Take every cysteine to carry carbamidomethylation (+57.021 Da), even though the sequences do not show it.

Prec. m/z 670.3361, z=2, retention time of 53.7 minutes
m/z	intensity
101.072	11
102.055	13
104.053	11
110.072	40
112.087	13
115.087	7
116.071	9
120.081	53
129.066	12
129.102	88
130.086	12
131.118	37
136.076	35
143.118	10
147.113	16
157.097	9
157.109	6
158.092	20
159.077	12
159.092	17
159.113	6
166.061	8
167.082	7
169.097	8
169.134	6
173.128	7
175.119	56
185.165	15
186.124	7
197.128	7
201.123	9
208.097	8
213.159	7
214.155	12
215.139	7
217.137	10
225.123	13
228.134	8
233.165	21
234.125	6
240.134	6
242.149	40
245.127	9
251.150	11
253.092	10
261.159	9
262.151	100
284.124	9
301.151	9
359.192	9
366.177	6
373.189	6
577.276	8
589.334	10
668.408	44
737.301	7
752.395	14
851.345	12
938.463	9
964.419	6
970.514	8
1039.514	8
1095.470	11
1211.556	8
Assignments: 175.119: y1 +R, 262.151: y2 +S, 589.334: y5 +LVD, 752.395: y6 +Y, 938.463: y7 +W, 1039.514: y8 +T, 1211.556: y10 +GD, 186.124: b2 +KG, 301.151: b3 +D, 157.109: y1-H2O, 158.092: y1-NH3, 245.127: y2-NH3, 169.097: b2-NH3, 284.124: b3-NH3, 112.087: imm R-NH3, 136.076: imm Y, 159.092: imm W
Best match: KGDTWYLVDSR
Confidence: 0.99
Alternatives: -
Modified residues: none
Elemental formula: C60H90N16O19
Calculated monoisotopic mass: 1338.6568 Da
Error: +0.6 ppm
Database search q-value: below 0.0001
From protein: Ubiquitin carboxyl-terminal hydrolase 15 (USP15, Q9Y4E8)
Organism: Homo sapiens
Residues the ladder does not order: L7-D9
Probably co-isolated: LQMLNCCIER, 2+, precursor 668.81. Ions: 242.149: b2, 373.189: b3, 577.276: y4, 737.301: y5, 851.345: y6, 1095.470: y8

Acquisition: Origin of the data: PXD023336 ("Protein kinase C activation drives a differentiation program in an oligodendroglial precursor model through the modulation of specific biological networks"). The sample was prepared from Homo sapiens. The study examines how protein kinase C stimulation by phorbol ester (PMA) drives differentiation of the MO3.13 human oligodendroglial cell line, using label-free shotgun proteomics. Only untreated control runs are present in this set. Digestion enzyme: trypsin. Fragment spectra were generated by HCD and measured on Q Exactive.